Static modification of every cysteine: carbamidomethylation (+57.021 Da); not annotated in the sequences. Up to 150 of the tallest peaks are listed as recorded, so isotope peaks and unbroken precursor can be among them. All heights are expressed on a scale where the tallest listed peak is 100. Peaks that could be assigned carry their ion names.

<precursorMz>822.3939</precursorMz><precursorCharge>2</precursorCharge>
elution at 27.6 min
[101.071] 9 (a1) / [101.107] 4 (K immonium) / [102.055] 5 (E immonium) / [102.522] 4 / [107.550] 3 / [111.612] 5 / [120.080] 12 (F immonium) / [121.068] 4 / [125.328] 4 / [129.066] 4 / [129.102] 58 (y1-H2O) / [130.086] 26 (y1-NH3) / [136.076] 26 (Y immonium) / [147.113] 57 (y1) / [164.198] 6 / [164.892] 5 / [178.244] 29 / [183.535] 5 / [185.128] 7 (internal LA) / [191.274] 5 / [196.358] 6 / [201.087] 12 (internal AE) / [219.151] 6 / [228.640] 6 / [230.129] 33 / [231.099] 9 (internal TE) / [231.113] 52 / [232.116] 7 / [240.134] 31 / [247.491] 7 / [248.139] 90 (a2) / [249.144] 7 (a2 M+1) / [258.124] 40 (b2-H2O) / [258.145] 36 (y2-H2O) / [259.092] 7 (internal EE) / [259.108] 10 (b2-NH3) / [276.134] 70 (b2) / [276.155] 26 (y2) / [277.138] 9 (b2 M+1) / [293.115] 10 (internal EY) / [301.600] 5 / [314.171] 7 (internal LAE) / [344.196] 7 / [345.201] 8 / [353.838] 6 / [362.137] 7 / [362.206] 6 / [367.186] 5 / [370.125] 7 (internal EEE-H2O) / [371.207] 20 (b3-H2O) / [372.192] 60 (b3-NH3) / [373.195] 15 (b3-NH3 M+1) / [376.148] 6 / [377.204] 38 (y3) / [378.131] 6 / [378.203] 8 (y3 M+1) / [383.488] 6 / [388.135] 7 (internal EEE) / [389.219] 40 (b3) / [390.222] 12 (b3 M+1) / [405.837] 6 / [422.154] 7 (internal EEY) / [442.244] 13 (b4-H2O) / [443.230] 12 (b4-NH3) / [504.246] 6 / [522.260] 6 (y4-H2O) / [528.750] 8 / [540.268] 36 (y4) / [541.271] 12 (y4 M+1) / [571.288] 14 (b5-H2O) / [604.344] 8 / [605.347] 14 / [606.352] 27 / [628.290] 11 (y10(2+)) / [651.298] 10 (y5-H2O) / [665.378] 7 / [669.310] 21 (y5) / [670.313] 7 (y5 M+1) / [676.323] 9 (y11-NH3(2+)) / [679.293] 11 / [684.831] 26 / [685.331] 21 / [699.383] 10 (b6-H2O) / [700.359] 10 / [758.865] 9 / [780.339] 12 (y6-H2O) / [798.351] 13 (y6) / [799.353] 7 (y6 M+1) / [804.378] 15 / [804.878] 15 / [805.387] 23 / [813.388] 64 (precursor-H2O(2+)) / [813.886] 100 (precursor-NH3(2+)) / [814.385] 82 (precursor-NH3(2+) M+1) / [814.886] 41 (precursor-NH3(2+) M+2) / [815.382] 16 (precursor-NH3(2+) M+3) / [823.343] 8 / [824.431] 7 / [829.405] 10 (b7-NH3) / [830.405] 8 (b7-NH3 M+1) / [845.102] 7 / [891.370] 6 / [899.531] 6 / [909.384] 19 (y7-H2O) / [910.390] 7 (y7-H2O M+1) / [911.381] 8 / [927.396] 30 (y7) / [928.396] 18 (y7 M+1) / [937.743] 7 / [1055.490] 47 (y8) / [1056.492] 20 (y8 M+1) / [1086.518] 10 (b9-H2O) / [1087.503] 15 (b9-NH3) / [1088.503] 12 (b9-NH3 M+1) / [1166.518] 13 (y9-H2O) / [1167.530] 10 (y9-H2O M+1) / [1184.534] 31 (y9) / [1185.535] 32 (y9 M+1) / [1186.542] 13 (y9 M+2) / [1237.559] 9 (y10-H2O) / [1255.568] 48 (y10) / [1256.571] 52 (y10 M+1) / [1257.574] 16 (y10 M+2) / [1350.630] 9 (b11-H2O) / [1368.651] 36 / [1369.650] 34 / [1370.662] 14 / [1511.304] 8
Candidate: QFLAEKEEEYTEK (firm, 99%)
Chemical formula: C73H110N16O27
Theoretical neutral mass: 1642.7726 Da
Cleavages seen: 11 of 12
Stretches of unproven order: Q1-F2

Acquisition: Sample source (organism): Prevotella intermedia ATCC 25611 = DSM 20706. The sample: strain: ATCC 25611; medium: brain-heart infusion and tryptic soy broth with hemin, vitamin K and cysteine; time: 24 h growth. Proteolysis was carried out with trypsin. For these measurements the instrument was Orbitrap Fusion Lumos.